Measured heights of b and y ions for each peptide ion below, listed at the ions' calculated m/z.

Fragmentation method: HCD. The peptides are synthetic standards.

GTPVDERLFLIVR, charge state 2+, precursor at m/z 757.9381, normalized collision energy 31
159.076 2 b2
175.119 28 y1
274.187 2 y2
387.271 2 y3
458.808 16 y7++
500.355 2 y4
523.329 100 y8++
564.806 1 b10++
580.843 3 y9++
647.424 4 y5
670.882 15 b12++
678.904 17 y11++
755.368 2 b7
760.508 5 y6
1015.521 2 b9
1128.605 6 b10
1241.689 6 b11
1340.757 15 b12

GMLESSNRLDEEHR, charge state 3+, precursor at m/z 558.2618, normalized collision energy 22
189.069 17 b2
302.153 12 b3
312.178 1 y2
431.196 6 b4
477.741 1 y7++
518.228 1 b5
534.763 4 y8++
552.261 16 b10++
570.263 3 y4
578.279 13 y9++
621.795 59 y10++
685.290 1 y5
686.316 89 y11++
742.858 100 y12++

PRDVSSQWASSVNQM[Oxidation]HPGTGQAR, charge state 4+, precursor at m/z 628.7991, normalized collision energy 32
175.119 23 y1
246.156 2 y2
254.161 2 b2
278.148 4 b5++
321.664 3 b6++
343.683 3 y7++
369.188 4 b3
385.693 9 b7++
412.212 4 y8++
431.236 5 y4
468.257 7 b4
478.733 17 b8++
485.730 4 y9++
495.900 2 y14+++
514.251 14 b9++
532.284 2 y5
549.759 5 y10++
555.289 13 b5
557.767 3 b10++
589.305 7 y6
606.781 30 y11++
642.321 20 b6
656.315 14 y12++
686.358 75 y7
699.831 25 y13++
743.347 69 y14++
770.379 100 b7
778.865 39 y15++
823.417 17 y8
871.905 14 y16++
956.458 7 b8
970.452 4 y9
1027.496 3 b9
1212.554 3 y11

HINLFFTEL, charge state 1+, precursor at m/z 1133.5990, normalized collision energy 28
251.150 37 b2
365.193 38 b3
478.277 68 b4
509.261 6 y4
625.346 100 b5
772.414 67 b6
873.462 32 b7
883.456 6 y7
1002.504 51 b8

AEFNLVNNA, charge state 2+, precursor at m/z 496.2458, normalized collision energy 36
201.087 100 b2
204.098 20 y2
318.141 28 y3
348.155 13 b3
462.198 25 b4
575.282 44 b5

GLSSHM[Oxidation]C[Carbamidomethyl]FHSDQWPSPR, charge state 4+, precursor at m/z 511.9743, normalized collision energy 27
171.113 6 b2
175.119 4 y1
180.106 1 y3++
228.632 20 y4++
272.172 8 y2
359.204 13 y3
456.257 100 y4
482.236 1 b5
521.887 7 y12+++
537.218 1 b9++
567.573 2 y13+++
625.595 8 y15+++
638.248 11 b11++
642.336 1 y5
702.277 64 b12++
782.327 2 y12++

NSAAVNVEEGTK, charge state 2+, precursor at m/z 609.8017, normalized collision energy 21
147.113 12 y1
202.082 66 b2
273.119 49 b3
305.182 9 y3
344.156 57 b4
443.225 30 b5
509.264 14 y10++
552.780 10 y11++
563.267 26 y5
776.378 95 y7
875.447 65 y8
946.484 100 y9
1017.521 73 y10

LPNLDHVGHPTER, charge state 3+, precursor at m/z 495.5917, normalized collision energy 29
175.119 13 y1
211.144 12 b2
251.635 27 y4++
304.162 1 y2
320.164 8 y5++
325.187 9 b3
345.682 2 b6++
348.675 8 y6++
395.216 1 b7++
398.209 10 y7++
405.209 6 y3
423.727 1 b8++
438.271 1 b4
466.738 36 y8++
492.257 13 b9++
502.262 76 y4
524.252 29 y9++
553.298 3 b5
580.794 37 y10++
591.307 2 b11++
637.815 100 y11++
639.321 7 y5
655.828 1 b12++
686.342 100 y12++
690.357 5 b6
696.342 30 y6
789.425 2 b7
795.411 7 y7
846.447 3 b8
932.470 4 y8
983.506 1 b9
1047.497 3 y9

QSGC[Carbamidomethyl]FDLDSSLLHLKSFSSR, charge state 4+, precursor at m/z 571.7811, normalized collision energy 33
175.119 5 y1
216.098 4 b2
262.151 1 y2
273.119 19 b3
349.183 6 y3
356.193 1 y6++
396.568 2 y10+++
412.735 2 y7++
425.579 2 y11+++
433.150 21 b4
454.589 6 y12+++
481.264 35 y8++
492.932 3 y13+++
496.251 6 y4
530.626 1 y14+++
537.806 26 y9++
580.218 7 b5
583.283 24 y5
594.348 21 y10++
617.992 2 y16+++
637.864 38 y11++
671.335 2 y17+++
681.380 78 y12++
695.245 31 b6
711.378 26 y6
738.894 100 y13++
795.436 24 y14++
824.462 23 y7
852.949 11 y15++
923.356 2 b8
926.484 3 y16++
961.521 19 y8
1074.605 5 y9